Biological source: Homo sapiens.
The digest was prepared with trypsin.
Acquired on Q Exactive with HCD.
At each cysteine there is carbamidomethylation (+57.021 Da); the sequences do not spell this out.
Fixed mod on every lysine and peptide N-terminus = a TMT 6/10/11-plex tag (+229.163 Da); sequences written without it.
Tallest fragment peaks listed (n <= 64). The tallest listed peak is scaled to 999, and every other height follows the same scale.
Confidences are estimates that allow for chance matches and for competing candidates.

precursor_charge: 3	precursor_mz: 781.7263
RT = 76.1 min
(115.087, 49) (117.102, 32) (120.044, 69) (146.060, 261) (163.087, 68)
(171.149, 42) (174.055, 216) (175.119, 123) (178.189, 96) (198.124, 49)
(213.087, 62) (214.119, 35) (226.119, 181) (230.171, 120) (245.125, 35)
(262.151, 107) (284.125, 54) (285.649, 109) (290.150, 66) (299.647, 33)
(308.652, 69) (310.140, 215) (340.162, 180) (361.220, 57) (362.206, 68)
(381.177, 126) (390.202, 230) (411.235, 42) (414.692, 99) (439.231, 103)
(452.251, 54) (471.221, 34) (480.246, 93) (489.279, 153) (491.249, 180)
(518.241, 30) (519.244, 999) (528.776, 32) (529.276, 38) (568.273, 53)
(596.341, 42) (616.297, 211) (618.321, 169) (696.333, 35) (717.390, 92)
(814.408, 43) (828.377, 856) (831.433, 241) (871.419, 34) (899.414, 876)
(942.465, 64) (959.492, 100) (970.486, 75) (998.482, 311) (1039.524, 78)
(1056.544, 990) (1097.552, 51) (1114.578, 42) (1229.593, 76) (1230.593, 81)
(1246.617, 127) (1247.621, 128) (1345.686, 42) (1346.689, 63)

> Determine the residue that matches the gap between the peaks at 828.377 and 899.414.
It works out to 71.037, which fits alanine (A) (residue mass 71.037).

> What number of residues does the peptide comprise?
The peptide has 18 residues.

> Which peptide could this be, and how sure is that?
CEPPDAVVW(kyn)PQNVEQVSR 90%

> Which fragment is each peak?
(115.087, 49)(unknown) (117.102, 32)(unknown) (120.044, 69)(unknown) (146.060, 261)(unknown) (163.087, 68)(unknown)
(171.149, 42)(unknown) (174.055, 216)(unknown) (175.119, 123)(y1) (178.189, 96)(unknown) (198.124, 49)(internal-PQ-CO)
(213.087, 62)(internal-PD) (214.119, 35)(internal-NV) (226.119, 181)(internal-PQ) (230.171, 120)(whole tag) (245.125, 35)(y2-NH3)
(262.151, 107)(y2) (284.125, 54)(internal-PDA) (285.649, 109)(unknown) (290.150, 66)(internal-VW(kyn)) (299.647, 33)(unknown)
(308.652, 69)(unknown) (310.140, 215)(internal-PPD) (340.162, 180)(internal-PQN) (361.220, 57)(y3) (362.206, 68)(a1)
(381.177, 126)(internal-PPDA) (390.202, 230)(b1) (411.235, 42)(unknown) (414.692, 99)(unknown) (439.231, 103)(internal-PQNV)
(452.251, 54)(unknown) (471.221, 34)(internal-QNVE) (480.246, 93)(y8^2+) (489.279, 153)(y4) (491.249, 180)(a2)
(518.241, 30)(unknown) (519.244, 999)(b2) (528.776, 32)(y9^2+) (529.276, 38)(y9^2+ iso1) (568.273, 53)(internal-PQNVE)
(596.341, 42)(unknown) (616.297, 211)(b3) (618.321, 169)(y5) (696.333, 35)(internal-PQNVEQ) (717.390, 92)(y6)
(814.408, 43)(y7-NH3) (828.377, 856)(b5) (831.433, 241)(y7) (871.419, 34)(a6) (899.414, 876)(b6)
(942.465, 64)(y8-NH3) (959.492, 100)(y8) (970.486, 75)(a7) (998.482, 311)(b7) (1039.524, 78)(y9-NH3)
(1056.544, 990)(y9) (1097.552, 51)(b8) (1114.578, 42)(unknown) (1229.593, 76)(y10-NH3) (1230.593, 81)(y10-NH3 iso1)
(1246.617, 127)(y10) (1247.621, 128)(y10 iso1) (1345.686, 42)(y11) (1346.689, 63)(y11 iso1)

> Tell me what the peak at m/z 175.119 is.
mz=175.119; ion=y1; description=the last residue (R), charge 1+